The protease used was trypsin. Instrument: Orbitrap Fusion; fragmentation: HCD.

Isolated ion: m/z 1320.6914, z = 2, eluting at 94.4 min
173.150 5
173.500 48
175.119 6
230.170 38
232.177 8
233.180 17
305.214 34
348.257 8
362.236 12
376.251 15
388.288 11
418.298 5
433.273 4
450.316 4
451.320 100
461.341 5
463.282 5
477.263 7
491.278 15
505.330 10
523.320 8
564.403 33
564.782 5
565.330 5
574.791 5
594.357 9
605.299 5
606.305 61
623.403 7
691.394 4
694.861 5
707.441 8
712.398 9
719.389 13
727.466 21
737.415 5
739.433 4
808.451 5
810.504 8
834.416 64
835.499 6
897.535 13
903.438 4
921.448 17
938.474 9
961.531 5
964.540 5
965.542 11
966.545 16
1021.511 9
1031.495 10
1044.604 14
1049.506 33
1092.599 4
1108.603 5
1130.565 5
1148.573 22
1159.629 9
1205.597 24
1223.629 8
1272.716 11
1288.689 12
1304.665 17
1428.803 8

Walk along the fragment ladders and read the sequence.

The precursor at m/z 1320.6914, charge 2+, has a neutral mass of 2639.368 Da.

Reading the y ions from the C-terminus, with water plus a proton (19.018) as the start:
y1 451.320: +432.302 = K(+304.21)
y2 564.403: +113.083 = L/I
y3 727.466: +163.063 = Y
y5 961.531: +234.065 = possibly M(+15.99) + S
y6 1108.603: +147.072 = F
y7 1223.629: +115.026 = D
From: last y ion; to: whole peptide (MH+); difference: 1416.75 = a gap, not read here

Start at 1.007 (a proton) and follow the b series from the N-terminus:
b1 362.236: +361.229 = G with the terminal +304.21
b2 491.278: +129.042 = E
b3 606.305: +115.027 = D
b4 719.389: +113.084 = L/I
b5 834.416: +115.027 = D
b6 921.448: +87.032 = S
b7 1049.506: +128.058 = Q
b8 1148.573: +99.067 = V
b9 1205.597: +57.024 = G
b10 1304.665: +99.068 = V

Across the two ladders, b 1304.665 to the complement of y 1223.629: 113.09 = L/I

Reading, N- to C-terminus: [TMTpro]-GEDLDSQVGVLDF[gap 234.065]YLK[TMTpro] (unresolved stretches are given as masses). L is written for L/I.

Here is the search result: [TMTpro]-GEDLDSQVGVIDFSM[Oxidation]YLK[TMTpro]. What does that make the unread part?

SM[Oxidation] weighs 234.067, for the gap of 234.065.
The peptide's calculated mass is 2639.365 Da.

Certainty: confident
Annotation:
ion	m/z
y1	451.320
y2	564.403
y3	727.466
y5	961.531
y6	1108.603
y7	1223.629
b1	362.236
b2	491.278
b3	606.305
b4	719.389
b5	834.416
b6	921.448
b7	1049.506
b8	1148.573
b9	1205.597
b10	1304.665
y4-CH4SO	810.504
y5-CH4SO	897.535
y6-CH4SO	1044.604
y7-CH4SO	1159.629
y8-CH4SO	1272.716
y10-CH4SO	1428.803
b6-H2O	903.438
b7-H2O	1031.495
b8-H2O	1130.565
a2	463.282
a4	691.394
a7	1021.511
precursor-CH4SO^2	1288.689
intact tag	305.214